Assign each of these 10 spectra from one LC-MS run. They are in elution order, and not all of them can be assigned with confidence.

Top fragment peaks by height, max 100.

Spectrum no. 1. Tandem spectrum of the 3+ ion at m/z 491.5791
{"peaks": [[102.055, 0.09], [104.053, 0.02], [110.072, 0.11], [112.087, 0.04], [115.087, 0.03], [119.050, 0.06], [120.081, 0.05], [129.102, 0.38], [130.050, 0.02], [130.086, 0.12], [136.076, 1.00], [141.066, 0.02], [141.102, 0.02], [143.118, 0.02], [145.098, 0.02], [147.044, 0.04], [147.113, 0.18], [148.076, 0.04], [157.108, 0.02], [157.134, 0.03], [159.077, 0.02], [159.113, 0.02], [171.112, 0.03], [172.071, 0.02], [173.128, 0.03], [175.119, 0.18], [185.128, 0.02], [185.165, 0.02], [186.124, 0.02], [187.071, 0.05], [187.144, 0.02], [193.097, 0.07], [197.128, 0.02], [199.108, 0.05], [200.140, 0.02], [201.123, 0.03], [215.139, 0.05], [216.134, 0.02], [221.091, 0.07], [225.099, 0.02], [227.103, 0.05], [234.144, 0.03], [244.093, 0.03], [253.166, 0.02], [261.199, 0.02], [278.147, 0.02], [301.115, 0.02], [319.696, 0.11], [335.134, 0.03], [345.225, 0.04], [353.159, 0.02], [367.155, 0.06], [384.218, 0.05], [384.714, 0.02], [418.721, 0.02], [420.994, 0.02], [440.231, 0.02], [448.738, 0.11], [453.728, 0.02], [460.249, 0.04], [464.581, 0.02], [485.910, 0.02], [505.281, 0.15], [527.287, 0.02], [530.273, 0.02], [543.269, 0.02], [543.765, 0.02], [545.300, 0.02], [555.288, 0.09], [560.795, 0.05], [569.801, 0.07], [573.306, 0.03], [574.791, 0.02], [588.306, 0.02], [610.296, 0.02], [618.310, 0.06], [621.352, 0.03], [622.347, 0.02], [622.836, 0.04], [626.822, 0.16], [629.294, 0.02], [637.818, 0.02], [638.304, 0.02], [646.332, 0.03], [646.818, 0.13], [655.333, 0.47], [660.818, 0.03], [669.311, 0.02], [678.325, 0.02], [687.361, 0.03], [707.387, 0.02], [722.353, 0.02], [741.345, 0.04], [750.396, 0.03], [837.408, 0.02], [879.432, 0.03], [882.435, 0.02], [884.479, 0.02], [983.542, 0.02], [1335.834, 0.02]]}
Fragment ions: y1 (175.119), y3 (345.225), y5²⁺ (319.696), y6²⁺ (384.218), y7²⁺ (448.738), y8²⁺ (505.281), y9²⁺ (569.801), y10²⁺ (626.822), y11²⁺ (655.333), b2 (221.091), b3 (335.134), y1-H2O (157.108), y5-NH3 (621.352), y6-NH3 (750.396), y9-H2O²⁺ (560.795), y10-NH3²⁺ (618.310), y11-H2O²⁺ (646.332), y11-NH3²⁺ (646.818), a2 (193.097), AV-CO internal (143.118), AV internal (171.112), GN internal (172.071), NE internal (244.093), GNE internal (301.115), E immonium (102.055), H immonium (110.072), R-NH3 immonium (112.087), Y immonium (136.076)
Call: YGNELEEHRAVR
Posterior probability: 99%
Theoretical neutral mass: 1471.7168 Da; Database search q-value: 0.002

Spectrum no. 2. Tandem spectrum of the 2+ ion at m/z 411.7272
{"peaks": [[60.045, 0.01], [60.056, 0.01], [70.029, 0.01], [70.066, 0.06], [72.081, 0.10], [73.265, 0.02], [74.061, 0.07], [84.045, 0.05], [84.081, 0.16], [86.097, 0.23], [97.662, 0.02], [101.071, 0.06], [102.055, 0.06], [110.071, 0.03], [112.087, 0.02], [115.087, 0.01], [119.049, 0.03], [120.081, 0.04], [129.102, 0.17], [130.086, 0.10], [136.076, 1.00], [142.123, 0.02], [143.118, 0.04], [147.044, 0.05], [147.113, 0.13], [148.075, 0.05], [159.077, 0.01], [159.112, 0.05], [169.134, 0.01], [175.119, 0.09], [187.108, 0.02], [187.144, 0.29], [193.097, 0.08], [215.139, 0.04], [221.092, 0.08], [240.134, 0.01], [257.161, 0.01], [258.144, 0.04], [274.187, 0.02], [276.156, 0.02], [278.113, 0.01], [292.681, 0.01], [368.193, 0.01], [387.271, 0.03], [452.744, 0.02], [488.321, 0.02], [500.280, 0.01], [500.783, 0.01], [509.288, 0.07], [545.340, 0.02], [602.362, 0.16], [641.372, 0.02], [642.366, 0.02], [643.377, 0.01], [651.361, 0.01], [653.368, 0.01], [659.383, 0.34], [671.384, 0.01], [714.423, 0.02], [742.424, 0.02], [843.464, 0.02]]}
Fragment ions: y1 (175.119), y2 (274.187), y3 (387.271), y4 (488.321), y5 (545.340), y6 (602.362), y7 (659.383), b2 (221.092), b3 (278.113), y2-NH3 (257.161), y6-H2O²⁺ (292.681), y7-H2O (641.372), a2 (193.097), GT internal (159.077), TL-CO internal (187.144), TL internal (215.139), V immonium (72.081), T immonium (74.061), L/I immonium (86.097), R-NH3 immonium (112.087), Y immonium (136.076)
Call: YGGGTLVR
Posterior probability: 98%
Theoretical neutral mass: 821.4396 Da; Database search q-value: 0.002

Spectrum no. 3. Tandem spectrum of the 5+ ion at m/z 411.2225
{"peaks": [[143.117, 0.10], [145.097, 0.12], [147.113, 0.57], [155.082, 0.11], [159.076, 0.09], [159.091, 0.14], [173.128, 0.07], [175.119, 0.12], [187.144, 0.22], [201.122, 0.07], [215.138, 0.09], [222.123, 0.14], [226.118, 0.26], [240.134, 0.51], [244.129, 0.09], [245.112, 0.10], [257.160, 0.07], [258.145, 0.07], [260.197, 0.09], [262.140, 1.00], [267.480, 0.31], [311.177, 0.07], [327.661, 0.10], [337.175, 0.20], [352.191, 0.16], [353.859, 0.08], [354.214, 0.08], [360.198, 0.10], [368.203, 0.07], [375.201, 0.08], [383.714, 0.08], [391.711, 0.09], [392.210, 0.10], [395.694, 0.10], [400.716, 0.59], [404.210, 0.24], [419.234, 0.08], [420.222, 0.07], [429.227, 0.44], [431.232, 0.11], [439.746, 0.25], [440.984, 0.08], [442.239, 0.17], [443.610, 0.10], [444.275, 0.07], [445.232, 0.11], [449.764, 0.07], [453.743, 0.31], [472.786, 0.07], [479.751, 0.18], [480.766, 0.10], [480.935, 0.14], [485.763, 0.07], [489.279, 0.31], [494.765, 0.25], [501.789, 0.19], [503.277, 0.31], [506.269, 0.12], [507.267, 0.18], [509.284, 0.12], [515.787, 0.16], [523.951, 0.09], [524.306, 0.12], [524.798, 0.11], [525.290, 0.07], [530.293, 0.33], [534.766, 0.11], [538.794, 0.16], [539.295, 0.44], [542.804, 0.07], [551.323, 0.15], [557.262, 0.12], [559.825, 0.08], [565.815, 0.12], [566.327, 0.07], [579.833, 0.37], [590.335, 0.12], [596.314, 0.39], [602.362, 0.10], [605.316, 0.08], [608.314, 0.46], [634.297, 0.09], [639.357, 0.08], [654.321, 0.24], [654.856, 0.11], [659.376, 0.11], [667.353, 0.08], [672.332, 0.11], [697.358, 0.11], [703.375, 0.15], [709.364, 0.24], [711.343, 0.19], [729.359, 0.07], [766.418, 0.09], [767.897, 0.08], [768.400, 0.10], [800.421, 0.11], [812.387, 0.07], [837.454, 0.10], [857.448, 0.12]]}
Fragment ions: y1 (147.113), y2 (262.140), y6 (703.375), y6²⁺ (352.191), y7 (800.421), y7²⁺ (400.716), y7³⁺ (267.480), y8 (857.448), y8²⁺ (429.227), y9²⁺ (479.751), y14³⁺ (480.935), y15³⁺ (523.951), b2 (258.145), y2-H2O (244.129), y2-NH3 (245.112), y7-H2O²⁺ (391.711), y8-H2O²⁺ (420.222), y10-H2O²⁺ (506.269), b2-H2O (240.134), b7-H2O²⁺ (404.210), b8-H2O²⁺ (453.743), b9-H2O²⁺ (503.277), b10-H2O²⁺ (538.794), KPQ internal (354.214), GPGR internal (368.203), EGRV internal (442.239), PGRID internal (539.295), PGRIDD internal (654.321), PQEGRV internal (667.353)
Call: EKPQEGRVVATGPGRIDDK
Posterior probability: 95%
Theoretical neutral mass: 2051.0760 Da; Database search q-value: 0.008

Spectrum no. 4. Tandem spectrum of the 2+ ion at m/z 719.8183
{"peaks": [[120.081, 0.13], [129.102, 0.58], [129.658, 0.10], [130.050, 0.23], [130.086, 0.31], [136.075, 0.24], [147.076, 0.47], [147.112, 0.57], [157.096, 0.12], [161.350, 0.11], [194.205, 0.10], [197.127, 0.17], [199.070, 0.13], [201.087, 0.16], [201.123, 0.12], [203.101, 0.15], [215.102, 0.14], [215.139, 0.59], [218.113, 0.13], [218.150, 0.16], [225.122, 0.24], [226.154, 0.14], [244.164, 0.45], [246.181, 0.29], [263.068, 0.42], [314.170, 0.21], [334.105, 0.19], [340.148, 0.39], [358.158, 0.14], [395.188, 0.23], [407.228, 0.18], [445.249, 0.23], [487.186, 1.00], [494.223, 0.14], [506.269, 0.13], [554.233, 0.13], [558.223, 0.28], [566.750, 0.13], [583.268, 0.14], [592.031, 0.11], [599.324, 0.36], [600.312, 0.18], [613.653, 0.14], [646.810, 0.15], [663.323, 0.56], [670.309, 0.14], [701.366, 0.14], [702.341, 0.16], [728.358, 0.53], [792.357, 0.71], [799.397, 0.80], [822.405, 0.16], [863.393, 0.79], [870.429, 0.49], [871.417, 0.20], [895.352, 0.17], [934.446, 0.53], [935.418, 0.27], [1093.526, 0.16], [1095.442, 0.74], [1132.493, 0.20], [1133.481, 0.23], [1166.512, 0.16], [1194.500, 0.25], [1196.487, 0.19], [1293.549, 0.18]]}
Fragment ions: y1 (147.076), y2 (218.113), y4 (445.249), y6 (663.323), y7 (792.357), y8 (863.393), y9 (934.446), y11 (1196.487), b3 (358.158), y1-NH3 (130.050), y2-NH3 (201.087), y6-CH4SO (599.324), y8-CH4SO (799.397), b2-H2O (225.122), b3-H2O (340.148), b4-H2O (487.186), b5-H2O (558.223), b6-CH4SO (583.268), b10-H2O (1132.493), b10-H2O²⁺ (566.750), a2 (215.139), DM[+15.9949]A internal (334.105)
Call: ELDM[+15.9949]AAEAM[+15.9949]RAAQ
Posterior probability: 99%
Theoretical neutral mass: 1437.6228 Da; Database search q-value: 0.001

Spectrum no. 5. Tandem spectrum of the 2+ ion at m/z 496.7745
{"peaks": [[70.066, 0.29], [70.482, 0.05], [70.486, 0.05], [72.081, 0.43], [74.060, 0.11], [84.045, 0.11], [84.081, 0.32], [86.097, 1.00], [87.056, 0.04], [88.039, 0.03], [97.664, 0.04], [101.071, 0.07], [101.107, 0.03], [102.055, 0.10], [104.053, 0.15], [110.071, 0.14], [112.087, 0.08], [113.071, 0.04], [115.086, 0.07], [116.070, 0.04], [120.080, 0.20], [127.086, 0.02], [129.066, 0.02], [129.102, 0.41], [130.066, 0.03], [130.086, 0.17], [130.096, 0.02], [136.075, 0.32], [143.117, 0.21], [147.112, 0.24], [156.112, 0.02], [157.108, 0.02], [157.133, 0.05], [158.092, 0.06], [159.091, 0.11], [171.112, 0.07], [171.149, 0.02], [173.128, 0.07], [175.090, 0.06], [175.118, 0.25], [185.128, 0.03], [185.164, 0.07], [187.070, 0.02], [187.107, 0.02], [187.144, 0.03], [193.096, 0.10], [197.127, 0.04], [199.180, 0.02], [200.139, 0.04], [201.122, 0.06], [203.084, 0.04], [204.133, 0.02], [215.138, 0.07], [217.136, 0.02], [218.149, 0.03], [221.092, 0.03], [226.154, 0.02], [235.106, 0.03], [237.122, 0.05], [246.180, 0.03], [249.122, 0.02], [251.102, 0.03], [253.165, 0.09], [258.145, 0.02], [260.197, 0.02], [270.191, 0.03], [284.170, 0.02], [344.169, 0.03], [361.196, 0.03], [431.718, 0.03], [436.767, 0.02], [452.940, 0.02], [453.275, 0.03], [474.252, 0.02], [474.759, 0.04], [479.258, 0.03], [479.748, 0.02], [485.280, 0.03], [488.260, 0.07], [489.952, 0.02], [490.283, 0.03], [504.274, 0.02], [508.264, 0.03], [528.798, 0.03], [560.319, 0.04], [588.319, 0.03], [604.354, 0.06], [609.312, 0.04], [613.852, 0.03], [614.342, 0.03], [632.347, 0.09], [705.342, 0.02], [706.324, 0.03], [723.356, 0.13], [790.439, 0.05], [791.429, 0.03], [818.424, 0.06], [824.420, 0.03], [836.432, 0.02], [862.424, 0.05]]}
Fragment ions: y1 (175.118), y2 (361.196), y3 (508.264), y4 (609.312), y5 (723.356), b2 (270.191), b4 (485.280), b5 (632.347), b6 (818.424), y1-H2O (157.108), y1-NH3 (158.092), y2-NH3 (344.169), y5-H2O (705.342), y5-NH3 (706.324), y6-NH3 (862.424), y6-NH3²⁺ (431.718), b2-NH3 (253.165), b5-H2O (614.342), a5 (604.354), parent-NH3²⁺ (488.260), T immonium (74.060), L/I immonium (86.097), N immonium (87.056), R-NH3 immonium (112.087), F immonium (120.080), W immonium (159.091)
Call: LRNTFWR
Posterior probability: 85%
Theoretical neutral mass: 991.5352 Da; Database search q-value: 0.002

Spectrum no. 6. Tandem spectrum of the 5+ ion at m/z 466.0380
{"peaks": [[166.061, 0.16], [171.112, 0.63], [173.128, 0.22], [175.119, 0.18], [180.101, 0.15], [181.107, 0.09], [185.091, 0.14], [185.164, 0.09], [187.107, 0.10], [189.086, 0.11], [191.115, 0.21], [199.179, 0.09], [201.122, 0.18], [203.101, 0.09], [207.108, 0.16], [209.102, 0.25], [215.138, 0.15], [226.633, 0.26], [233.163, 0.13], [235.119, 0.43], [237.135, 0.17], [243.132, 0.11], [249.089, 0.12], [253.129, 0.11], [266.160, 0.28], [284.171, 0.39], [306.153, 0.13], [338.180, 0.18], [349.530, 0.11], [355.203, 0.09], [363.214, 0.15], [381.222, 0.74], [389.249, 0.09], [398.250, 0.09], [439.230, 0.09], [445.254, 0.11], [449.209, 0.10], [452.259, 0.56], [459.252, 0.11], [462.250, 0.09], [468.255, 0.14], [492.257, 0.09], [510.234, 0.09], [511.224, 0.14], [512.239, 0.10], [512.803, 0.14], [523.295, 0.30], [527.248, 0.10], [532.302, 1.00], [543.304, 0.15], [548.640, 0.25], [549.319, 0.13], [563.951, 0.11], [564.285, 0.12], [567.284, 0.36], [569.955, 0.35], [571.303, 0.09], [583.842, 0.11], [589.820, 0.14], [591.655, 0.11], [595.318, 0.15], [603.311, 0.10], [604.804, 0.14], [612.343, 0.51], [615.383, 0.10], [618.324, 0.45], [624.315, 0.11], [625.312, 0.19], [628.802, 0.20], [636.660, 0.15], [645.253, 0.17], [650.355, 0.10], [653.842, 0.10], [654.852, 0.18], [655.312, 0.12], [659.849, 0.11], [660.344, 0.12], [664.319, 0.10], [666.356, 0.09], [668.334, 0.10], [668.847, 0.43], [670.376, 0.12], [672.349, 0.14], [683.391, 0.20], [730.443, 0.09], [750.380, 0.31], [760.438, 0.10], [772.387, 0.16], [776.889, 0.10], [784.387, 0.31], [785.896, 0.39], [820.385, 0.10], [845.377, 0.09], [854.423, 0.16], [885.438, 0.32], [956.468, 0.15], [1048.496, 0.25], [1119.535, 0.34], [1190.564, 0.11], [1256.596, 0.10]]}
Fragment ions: y2 (284.171), y3 (381.222), y3²⁺ (191.115), y4 (452.259), y4²⁺ (226.633), y5 (567.284), y6 (666.356), y9²⁺ (532.302), y9³⁺ (355.203), y10²⁺ (589.820), y11²⁺ (618.324), y12²⁺ (668.847), y13²⁺ (750.380), y14²⁺ (785.896), y15²⁺ (854.423), y15³⁺ (569.955), y17³⁺ (636.660), b2 (171.112), y2-H2O (266.160), y3-H2O (363.214), y9-H2O²⁺ (523.295), y12-H2O²⁺ (659.849), y14-H2O²⁺ (776.889), APH internal (306.153), TVH internal (338.180), QRL internal (398.250), TTVH internal (439.230)
Call: GLM[+15.9949]TTVHAYTGDQRLVDAPHK
Posterior probability: 99%
Theoretical neutral mass: 2325.1536 Da; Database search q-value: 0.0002

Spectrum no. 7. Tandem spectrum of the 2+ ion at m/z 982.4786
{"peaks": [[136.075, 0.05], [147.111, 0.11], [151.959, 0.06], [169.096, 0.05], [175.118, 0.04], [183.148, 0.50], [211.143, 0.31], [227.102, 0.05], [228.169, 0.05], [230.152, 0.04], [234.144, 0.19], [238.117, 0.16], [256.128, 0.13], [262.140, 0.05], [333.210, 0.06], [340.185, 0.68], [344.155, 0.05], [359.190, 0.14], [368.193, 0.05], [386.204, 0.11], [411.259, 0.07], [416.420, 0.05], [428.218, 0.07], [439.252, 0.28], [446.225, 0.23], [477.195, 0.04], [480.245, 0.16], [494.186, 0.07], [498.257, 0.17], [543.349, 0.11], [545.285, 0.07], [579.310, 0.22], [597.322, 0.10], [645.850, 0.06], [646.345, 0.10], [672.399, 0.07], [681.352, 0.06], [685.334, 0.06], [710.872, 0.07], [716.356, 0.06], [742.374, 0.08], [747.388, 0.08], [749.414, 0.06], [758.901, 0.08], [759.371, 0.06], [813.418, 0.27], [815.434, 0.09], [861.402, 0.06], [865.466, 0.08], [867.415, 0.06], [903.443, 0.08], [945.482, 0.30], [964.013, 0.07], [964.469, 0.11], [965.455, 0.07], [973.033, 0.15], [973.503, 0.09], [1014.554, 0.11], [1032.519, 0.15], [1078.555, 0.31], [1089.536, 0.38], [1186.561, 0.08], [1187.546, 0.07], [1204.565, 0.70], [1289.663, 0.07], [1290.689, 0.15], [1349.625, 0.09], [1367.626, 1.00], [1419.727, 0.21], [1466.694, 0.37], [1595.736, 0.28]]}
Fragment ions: no assignments
Call: no confident match

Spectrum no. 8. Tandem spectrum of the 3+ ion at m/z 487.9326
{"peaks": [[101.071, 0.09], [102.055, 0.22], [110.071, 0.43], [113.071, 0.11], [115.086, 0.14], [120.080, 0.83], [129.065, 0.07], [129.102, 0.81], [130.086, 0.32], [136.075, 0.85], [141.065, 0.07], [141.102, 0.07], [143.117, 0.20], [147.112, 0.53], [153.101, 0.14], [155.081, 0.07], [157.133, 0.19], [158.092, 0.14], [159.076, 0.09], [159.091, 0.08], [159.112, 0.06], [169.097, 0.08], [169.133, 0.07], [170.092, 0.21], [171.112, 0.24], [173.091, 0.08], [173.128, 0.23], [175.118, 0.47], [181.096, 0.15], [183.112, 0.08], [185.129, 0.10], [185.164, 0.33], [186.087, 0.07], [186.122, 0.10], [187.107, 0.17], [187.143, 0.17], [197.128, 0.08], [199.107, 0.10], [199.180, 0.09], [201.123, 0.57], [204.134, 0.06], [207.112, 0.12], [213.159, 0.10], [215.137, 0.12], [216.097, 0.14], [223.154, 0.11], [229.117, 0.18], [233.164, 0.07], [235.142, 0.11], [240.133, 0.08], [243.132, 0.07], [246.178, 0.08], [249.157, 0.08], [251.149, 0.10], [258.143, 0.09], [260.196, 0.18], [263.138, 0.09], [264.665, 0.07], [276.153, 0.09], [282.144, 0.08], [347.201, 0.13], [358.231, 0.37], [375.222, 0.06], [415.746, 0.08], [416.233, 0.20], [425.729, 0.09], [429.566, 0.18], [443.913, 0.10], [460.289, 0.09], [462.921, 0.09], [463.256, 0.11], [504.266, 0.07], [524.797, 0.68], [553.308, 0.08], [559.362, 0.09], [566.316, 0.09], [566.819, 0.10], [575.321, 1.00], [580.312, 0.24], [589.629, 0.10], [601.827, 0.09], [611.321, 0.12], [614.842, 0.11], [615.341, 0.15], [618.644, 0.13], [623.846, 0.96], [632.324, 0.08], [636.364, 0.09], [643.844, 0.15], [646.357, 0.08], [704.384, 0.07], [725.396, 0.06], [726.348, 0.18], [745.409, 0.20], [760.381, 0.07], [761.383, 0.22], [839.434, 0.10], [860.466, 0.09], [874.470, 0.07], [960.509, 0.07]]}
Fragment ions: y1 (175.118), y3 (347.201), y4 (460.289), y6²⁺ (358.231), y7²⁺ (415.746), y9²⁺ (524.797), y10²⁺ (575.321), y11²⁺ (623.846), y11³⁺ (416.233), b3 (216.097), y1-NH3 (158.092), y10-H2O²⁺ (566.316), y11-H2O²⁺ (614.842), F immonium (120.080), y10-H2O²⁺ M+1 (566.819), y11-H2O²⁺ M+1 (615.341)
Call: GGTPTAFDRVLATR
Posterior probability: 98%
Theoretical neutral mass: 1460.7736 Da; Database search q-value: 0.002

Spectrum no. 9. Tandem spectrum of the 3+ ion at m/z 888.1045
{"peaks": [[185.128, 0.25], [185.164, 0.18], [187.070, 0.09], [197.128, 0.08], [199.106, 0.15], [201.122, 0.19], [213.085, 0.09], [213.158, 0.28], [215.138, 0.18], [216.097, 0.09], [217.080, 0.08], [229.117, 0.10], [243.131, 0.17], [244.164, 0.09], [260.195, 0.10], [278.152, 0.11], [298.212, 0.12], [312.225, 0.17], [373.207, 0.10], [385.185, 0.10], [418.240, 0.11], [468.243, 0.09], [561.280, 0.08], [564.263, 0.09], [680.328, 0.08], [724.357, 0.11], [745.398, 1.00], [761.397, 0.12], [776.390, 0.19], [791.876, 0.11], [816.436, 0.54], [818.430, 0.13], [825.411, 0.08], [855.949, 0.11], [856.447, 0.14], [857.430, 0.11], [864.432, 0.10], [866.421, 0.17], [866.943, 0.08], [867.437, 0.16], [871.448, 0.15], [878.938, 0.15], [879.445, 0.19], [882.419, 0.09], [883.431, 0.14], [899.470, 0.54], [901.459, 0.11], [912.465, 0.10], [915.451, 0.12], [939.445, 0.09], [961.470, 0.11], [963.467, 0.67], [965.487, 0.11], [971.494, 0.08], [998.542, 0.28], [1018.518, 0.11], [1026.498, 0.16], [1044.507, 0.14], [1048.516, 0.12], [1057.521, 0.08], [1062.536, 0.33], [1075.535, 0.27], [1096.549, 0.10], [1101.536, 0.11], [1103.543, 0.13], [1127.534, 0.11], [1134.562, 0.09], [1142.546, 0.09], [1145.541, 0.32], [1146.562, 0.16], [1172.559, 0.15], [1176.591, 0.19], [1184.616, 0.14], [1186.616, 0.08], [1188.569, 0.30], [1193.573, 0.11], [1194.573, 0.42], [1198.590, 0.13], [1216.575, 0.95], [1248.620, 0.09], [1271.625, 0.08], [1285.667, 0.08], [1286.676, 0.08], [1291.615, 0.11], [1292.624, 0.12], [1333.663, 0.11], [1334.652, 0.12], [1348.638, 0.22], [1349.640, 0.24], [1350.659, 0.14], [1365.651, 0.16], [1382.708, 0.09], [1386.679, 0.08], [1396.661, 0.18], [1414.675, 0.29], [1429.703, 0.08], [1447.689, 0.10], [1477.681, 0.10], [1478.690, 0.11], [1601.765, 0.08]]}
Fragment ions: y4 (418.240), y7 (745.398), y7²⁺ (373.207), y8 (816.436), y9 (963.467), y10 (1062.536), y11 (1248.620), b9 (915.451), b11 (1145.541), b12 (1216.575), b14 (1414.675), y9-CH4SO (899.470), y10-CH4SO (998.542), y11-CH4SO (1184.616), y12-CH4SO (1285.667), y13-NH3 (1429.703), y15-NH3 (1601.765), b11-H2O (1127.534), b11-H2O²⁺ (564.263), b14-H2O (1396.661), b15-H2O²⁺ (791.876), a14 (1386.679), parent-NH3³⁺ (882.419), PTW internal (385.185), y12-CH4SO M+1 (1286.676)
Call: AASELGRTEETAPTWVM[+15.9949]APMVATAR
Posterior probability: 90%
Theoretical neutral mass: 2661.2891 Da; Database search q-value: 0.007

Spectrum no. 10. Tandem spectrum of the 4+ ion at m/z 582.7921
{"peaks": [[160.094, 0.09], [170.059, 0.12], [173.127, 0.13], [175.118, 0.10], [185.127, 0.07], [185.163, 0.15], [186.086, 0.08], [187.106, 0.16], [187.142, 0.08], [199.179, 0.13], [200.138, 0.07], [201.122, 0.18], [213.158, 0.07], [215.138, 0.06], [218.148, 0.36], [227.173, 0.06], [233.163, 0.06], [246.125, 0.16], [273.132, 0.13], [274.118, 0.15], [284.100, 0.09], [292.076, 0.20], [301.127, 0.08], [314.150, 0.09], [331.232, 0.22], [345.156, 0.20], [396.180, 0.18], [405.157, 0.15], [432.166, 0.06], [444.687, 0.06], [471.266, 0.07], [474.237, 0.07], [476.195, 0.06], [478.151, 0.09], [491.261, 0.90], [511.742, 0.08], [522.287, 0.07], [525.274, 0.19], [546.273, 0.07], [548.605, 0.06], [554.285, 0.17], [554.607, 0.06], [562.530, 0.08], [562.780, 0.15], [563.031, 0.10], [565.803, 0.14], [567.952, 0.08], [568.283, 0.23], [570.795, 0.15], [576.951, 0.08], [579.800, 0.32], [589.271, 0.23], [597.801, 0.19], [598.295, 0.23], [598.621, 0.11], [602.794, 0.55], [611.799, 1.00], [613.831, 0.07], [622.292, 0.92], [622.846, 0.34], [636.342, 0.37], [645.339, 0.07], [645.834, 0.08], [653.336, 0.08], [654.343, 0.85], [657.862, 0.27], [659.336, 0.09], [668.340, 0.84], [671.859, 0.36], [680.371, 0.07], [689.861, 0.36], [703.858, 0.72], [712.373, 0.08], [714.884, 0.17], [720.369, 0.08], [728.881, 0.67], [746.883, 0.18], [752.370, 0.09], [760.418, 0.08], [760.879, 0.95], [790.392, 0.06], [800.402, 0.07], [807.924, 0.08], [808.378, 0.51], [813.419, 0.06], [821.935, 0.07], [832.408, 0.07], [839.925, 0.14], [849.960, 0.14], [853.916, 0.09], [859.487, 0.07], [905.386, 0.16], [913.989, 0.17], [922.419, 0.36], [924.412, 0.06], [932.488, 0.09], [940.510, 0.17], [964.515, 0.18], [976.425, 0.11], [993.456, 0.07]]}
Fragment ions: y2 (218.148), y3 (331.232), y4 (491.261), y6 (808.378), y7 (922.419), y8 (993.456), b5 (589.271), b9²⁺ (511.742), b10²⁺ (568.283), b11²⁺ (611.799), b12²⁺ (668.340), b13²⁺ (703.858), b14²⁺ (760.879), b15²⁺ (853.916), y2-H2O (200.138), y2-NH3 (201.122), y4-NH3 (474.237), y7-NH3 (905.386), y8-NH3 (976.425), b5-CH4SO (525.274), b7-H2O²⁺ (396.180), b11-H2O²⁺ (602.794), b12-H2O²⁺ (659.336), b14-NH3²⁺ (752.370), LA internal (185.127), AN internal (186.086), C[+57.0215]L-CO internal (246.125), NW-CO internal (273.132), C[+57.0215]L internal (274.118), MC[+57.0215] internal (292.076), NW internal (301.127), C[+57.0215]LA internal (345.156), MC[+57.0215]L internal (405.157), NWM internal (432.166), MC[+57.0215]LA internal (476.195), WMC[+57.0215] internal (478.151)
Call: RLGM[+15.9949]DGYRGISLANWMC[+57.0215]LAK
Posterior probability: 99%
Theoretical neutral mass: 2327.1337 Da; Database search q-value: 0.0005

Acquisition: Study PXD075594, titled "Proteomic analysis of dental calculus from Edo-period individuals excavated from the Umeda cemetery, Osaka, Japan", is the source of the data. Enzyme used for proteolysis: trypsin. The peptide ions were fragmented by HCD; the mass spectrometer was Q Exactive Plus.